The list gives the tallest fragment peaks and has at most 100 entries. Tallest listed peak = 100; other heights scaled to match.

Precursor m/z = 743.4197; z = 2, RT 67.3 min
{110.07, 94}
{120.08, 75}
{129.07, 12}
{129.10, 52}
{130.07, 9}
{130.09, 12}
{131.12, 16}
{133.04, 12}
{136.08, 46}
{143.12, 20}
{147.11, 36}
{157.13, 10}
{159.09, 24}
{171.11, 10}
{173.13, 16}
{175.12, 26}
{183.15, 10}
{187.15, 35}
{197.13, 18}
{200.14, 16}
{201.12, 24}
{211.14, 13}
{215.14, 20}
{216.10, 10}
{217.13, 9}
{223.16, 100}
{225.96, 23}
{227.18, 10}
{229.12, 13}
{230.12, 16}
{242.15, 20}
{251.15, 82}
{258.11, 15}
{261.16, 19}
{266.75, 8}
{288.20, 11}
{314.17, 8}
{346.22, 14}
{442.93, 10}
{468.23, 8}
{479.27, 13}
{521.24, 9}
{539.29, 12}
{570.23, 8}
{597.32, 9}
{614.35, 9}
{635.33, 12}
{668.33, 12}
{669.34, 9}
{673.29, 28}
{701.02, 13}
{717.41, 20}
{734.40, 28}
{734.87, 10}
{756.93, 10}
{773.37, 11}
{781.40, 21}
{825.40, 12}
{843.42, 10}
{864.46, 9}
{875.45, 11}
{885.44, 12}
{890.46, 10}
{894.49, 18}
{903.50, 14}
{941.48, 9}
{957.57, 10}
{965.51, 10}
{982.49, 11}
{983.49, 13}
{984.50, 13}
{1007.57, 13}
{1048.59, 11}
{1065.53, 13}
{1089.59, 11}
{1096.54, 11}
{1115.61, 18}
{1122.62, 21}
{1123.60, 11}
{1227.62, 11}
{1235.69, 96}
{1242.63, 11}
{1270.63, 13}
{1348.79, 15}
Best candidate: HILDLLIETYGAK
Probability correct: 99%
Chemical formula: C69H112N16O20
Theoretical neutral mass: 1484.8239 Da
Observed mass: 1484.825 Da
Order taken from the database: Y10-A12
Peaks accounted for: y1 at 147.11, y5 at 539.29, y6 at 668.33, y7 at 781.40, y8 at 894.49, y9 at 1007.57, y10 at 1122.62, y11 at 1235.69, y12 at 1348.79, b2 at 251.15, b4 at 479.27, b9 at 1048.59, y1-H2O at 129.10, y1-NH3 at 130.09, y2-H2O at 200.14, y2-NH3 at 201.12, b3-H2O at 346.22, b10-H2O++ at 597.32, a2 at 223.16, parent-H2O++ at 734.40, GA internal at 129.07, IL internal at 227.18, LD internal at 229.12, imm H at 110.07, imm Y at 136.08

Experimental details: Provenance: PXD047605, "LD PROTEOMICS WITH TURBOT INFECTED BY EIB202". The biological source of the sample is Scophthalmus maximus. Recorded for this sample: material: liver lipid droplets; time: 48 hours post-injection; treatment: PBS injection (control). Protease used: trypsin. For these measurements the instrument was Q Exactive HF and fragmentation was done by HCD.